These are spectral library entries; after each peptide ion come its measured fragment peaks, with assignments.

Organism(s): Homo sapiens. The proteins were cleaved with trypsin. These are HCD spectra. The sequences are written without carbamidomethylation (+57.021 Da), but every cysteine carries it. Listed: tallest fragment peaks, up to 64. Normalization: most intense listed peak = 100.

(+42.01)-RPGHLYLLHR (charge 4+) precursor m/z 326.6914
110.072 73 immonium H
112.087 5 immonium R-NH3
120.082 6
129.103 10
130.088 5
136.076 55 immonium Y
156.593 11 y2(2+)
158.173 5
161.110 5
171.717 4
174.993 100
175.119 47 y1
190.999 5
195.471 6
199.120 16 b1
221.104 8
231.633 36
245.631 15 b4(2+)
249.160 13
251.000 37
294.167 9 y2-H2O
302.173 34 b5(2+)
312.177 64 y2
353.193 37 b3
369.705 9
383.705 14 b6(2+)
425.263 41 y3
448.252 7
490.252 39 b4
538.347 34 y4
542.489 7
596.305 12
603.339 11 b5
701.416 9 y5
1112.096 9
ID confidence: 0.99

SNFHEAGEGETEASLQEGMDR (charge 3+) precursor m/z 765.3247
173.127 8
175.119 25 y1
187.071 17 internal GE
202.081 4 b2
203.102 5
213.086 5
231.097 19 y4-NH3(2+)
258.107 8 internal QE
270.106 12
284.009 4
290.143 14 y2
302.133 9 internal TEA
313.023 14
359.151 10 y6-H2O(2+)
368.155 4 y6(2+)
421.182 4 y3
465.185 4 b9(2+)
478.206 76 y4
486.205 9 b4
509.991 18
515.709 5
529.712 11 b10(2+)
562.224 9
571.232 25 b11-H2O(2+)
580.235 19 b11(2+)
589.239 9 y5-H2O
607.249 80 y5
615.252 19 b5
621.749 5
627.244 4
635.751 26 b12-H2O(2+)
644.755 14 b12(2+)
671.270 12 b13-H2O(2+)
680.775 4
686.284 15 b6
705.787 4
706.282 5
714.786 12 b14-H2O(2+)
717.293 12 y6-H2O
718.278 20 y6-NH3
723.787 3 b14(2+)
725.283 4
735.305 100 y6
743.309 5 b7
848.391 48 y7
855.325 4 b8-NH3
872.351 38 b8
917.411 4 y8-H2O
918.392 3 y8-NH3
929.370 13 b9
935.422 94 y8
941.379 4
988.456 4 y9-H2O
1006.458 56 y9
1041.397 4 b10-NH3
1058.416 39 b10
1117.472 4
1135.500 16 y10
1141.448 12 b11-H2O
1159.468 15 b11
1236.551 4 y11
1270.500 4 b12-H2O
1288.502 8 b12
1428.567 12 b14-H2O
ID confidence: 0.99

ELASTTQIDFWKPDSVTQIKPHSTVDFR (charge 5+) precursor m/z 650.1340
101.071 8 immonium Q
116.071 5
119.082 9
120.081 15 immonium F
129.066 6
129.102 38
130.086 4
131.081 11 internal AS-CO
141.066 7 internal AS-H2O
143.081 6
158.651 4
159.076 9 internal AS
159.091 19 immonium W
161.092 7 internal ST-CO
171.076 10 internal ST-H2O
175.107 5 internal TT-CO
189.087 7 internal ST
197.128 27
201.123 3 internal VT
203.102 4 internal TT
215.139 56 a2
225.122 13 b2-H2O
230.113 27 internal TQ
243.134 18 b2
264.872 6
268.165 12
296.160 14 b3-H2O
300.118 3 internal PDS
315.180 7 internal WK
318.791 7
322.187 100 y2
336.801 4
383.191 7 b4-H2O
429.087 6
466.228 4
476.922 7 y12(3+)
479.739 12 y8(2+)
543.788 7 y9(2+)
567.277 6
609.651 10 y16(3+)
652.349 8 y17(3+)
652.672 5
655.353 3 y11-H2O(2+)
657.336 8
658.093 7
708.372 3
714.882 17 y12(2+)
724.360 9 y6
753.373 7
763.730 11 b20(3+)
801.739 17 y20(3+)
807.928 7 y14(2+)
808.433 8 y14(2+) 13C
839.434 14 y21(3+)
839.769 35 y21(3+) 13C
876.439 10
882.113 10 y22(3+)
913.972 36 y16(2+)
958.473 25 y8
960.463 3 b17(2+)
978.016 4 y17(2+)
978.515 8 y17(2+) 13C
1041.501 6
1042.013 9
ID confidence: 0.99